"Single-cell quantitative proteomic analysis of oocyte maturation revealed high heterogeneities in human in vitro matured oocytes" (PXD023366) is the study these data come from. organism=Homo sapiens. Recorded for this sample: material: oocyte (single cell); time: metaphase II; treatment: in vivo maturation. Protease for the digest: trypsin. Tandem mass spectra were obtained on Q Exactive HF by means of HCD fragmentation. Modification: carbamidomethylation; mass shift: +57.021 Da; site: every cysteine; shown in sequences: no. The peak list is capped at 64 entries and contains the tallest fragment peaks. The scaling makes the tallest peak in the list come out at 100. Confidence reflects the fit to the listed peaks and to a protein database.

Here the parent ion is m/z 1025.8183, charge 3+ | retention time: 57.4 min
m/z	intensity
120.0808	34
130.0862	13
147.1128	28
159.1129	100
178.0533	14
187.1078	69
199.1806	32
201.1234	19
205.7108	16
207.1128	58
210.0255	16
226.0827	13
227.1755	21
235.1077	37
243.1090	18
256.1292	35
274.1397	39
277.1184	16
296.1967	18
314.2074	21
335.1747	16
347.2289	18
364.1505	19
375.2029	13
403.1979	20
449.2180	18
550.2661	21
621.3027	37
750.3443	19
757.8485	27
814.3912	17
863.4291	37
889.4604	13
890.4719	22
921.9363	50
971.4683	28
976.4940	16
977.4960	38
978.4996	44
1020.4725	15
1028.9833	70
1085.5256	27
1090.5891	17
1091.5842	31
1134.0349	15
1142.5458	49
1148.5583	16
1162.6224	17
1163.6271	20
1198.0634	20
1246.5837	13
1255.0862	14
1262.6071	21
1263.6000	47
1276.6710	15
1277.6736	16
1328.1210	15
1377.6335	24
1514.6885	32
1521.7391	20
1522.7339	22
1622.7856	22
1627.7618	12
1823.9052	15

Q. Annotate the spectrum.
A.
120.0808 → imm(F)
130.0862 → y1-NH3
147.1128 → y1
159.1129 → a2
187.1078 → b2
207.1128 → SF-CO internal
235.1077 → SF internal
243.1090 → NQ internal
256.1292 → b3-H2O
274.1397 → b3
277.1184 → FE internal
335.1747 → y3
364.1505 → SFE internal
403.1979 → b4-H2O
449.2180 → y4
550.2661 → y5
621.3027 → y6
750.3443 → y7
757.8485 → y14++
814.3912 → y15++
863.4291 → y8
921.9363 → y17++
971.4683 → y18++
1020.4725 → y19-NH3++
1028.9833 → y19++
1085.5256 → y20++
1134.0349 → y21-NH3++
1142.5458 → y21++
1148.5583 → y11
1198.0634 → y22-NH3++
1255.0862 → b23-NH3++
1262.6071 → y12
1263.6000 → b23++
1328.1210 → y24++
1377.6335 → y13
1514.6885 → y14
1627.7618 → y15

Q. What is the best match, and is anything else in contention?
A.
  SVSFENQNIDVSQLHDNGIDLEATNGMK | near certain, 99%

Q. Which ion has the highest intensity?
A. What appears at m/z 159.1129 is a2, namely the first 2 residues (SV), charge 1+, minus CO.

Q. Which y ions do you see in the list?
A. y1, y3, y4, y5, y6, y7, y8, y11, y12, y13, y14, y15, y17, y18, y19, y20, y21 and y24.